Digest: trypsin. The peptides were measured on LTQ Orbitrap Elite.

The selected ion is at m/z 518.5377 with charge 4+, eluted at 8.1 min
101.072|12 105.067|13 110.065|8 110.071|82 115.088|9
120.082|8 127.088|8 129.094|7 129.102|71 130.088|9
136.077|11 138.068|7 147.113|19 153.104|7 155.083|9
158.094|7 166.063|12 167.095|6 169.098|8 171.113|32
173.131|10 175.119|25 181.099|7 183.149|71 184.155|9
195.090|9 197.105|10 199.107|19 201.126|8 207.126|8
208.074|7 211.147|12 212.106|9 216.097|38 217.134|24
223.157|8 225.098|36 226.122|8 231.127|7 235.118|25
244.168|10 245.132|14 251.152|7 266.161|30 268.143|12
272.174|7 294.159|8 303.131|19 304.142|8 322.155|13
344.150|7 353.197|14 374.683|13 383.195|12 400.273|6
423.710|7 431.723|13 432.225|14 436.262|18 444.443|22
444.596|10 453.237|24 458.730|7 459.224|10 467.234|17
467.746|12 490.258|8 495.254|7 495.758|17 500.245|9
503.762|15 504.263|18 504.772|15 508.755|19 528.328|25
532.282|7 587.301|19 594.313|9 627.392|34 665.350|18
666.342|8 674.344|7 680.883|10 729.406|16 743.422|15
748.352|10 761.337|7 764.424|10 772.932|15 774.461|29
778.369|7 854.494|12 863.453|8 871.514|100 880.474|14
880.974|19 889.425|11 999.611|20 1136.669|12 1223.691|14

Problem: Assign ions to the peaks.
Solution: 147.113 = y1; 244.168 = y2; 400.273 = y3; 528.328 = y4; 627.392 = y5; 774.461 = y6; 871.514 = y7; 436.262 = y7^2; 999.611 = y8; 1136.669 = y9; 1223.691 = y10; 680.883 = y11^2; 729.406 = y12^2; 772.932 = y13^2; 880.474 = y15^2; 199.107 = b2; 129.102 = y1-18; 130.088 = y1-17; 854.494 = y7-17; 764.424 = y13-17^2; 181.099 = b2-18; 459.224 = b9-18^2; 171.113 = a2; 303.131 = internal SQS; 587.301 = internal PHSHK; 101.072 = imm. Q; 110.071 = imm. H; 120.082 = imm. F; 880.974 = y15^2 isotope

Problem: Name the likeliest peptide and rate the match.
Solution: TPISQSPHSHKPFVQRPK, very high

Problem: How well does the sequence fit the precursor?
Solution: We calculate m/z 518.5353, so the error is +4.5 ppm.

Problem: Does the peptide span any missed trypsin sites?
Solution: It has none.